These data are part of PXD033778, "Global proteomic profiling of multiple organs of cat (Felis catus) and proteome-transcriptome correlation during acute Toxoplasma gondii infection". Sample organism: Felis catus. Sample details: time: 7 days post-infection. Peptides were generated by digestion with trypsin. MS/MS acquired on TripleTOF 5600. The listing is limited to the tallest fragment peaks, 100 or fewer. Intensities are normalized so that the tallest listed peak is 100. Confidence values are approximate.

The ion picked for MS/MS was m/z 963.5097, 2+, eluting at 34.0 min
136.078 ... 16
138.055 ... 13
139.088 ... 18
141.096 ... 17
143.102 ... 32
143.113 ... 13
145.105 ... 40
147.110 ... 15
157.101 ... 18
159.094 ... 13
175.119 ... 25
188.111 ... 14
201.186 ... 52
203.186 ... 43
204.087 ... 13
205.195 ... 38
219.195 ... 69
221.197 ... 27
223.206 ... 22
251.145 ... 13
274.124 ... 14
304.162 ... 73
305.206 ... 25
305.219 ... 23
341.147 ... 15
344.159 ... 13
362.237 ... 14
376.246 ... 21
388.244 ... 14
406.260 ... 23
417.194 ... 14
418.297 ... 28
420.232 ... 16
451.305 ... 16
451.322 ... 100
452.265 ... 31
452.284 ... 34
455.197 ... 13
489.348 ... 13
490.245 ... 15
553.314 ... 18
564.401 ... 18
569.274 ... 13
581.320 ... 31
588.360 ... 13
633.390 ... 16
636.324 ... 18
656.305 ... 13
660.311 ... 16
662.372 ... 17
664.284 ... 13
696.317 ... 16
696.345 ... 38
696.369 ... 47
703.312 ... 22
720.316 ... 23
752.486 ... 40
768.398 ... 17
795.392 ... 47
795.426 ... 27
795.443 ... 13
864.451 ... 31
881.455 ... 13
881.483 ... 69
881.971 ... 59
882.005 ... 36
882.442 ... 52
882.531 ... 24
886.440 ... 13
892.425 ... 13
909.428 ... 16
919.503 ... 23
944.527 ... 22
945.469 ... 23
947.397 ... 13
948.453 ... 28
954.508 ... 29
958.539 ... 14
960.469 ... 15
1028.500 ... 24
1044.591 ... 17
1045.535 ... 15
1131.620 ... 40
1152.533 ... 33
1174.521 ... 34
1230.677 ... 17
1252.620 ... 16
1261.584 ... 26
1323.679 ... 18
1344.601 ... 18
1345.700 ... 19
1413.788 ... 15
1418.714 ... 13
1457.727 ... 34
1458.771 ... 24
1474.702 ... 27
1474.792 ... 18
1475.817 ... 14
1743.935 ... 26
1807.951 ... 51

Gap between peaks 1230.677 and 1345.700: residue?
The residue matching the gap of 115.023 is aspartate (D), residue mass 115.027.

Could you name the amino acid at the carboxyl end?
Lysine (K).

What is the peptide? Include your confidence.
[iTRAQ8plex]-FEDVSYESTLK[iTRAQ8plex] - 0.99

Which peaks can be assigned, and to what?
y1 = 451.32; y2 = 564.40; y4 = 752.49; y6 = 1044.59; y7 = 1131.62; y8 = 1230.68; y9 = 1345.70; b1 = 452.28; b2 = 581.32; b3 = 696.35; b4 = 795.43; b5 = 882.44; b6 = 1045.54; b8 = 1261.58; b5-H2O = 864.45; b9-H2O = 1344.60; b10-H2O = 1457.73; p-H2O 2+ = 954.51; Imm-Y = 136.08

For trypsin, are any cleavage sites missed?
The peptide contains none.

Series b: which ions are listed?
b1, b2, b3, b4, b5, b6 and b8.

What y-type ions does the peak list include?
y1, y2, y4, y6, y7, y8 and y9.

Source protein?
Thimet oligopeptidase (THOP1, A0ABI7YAK7), residues 56 to 66.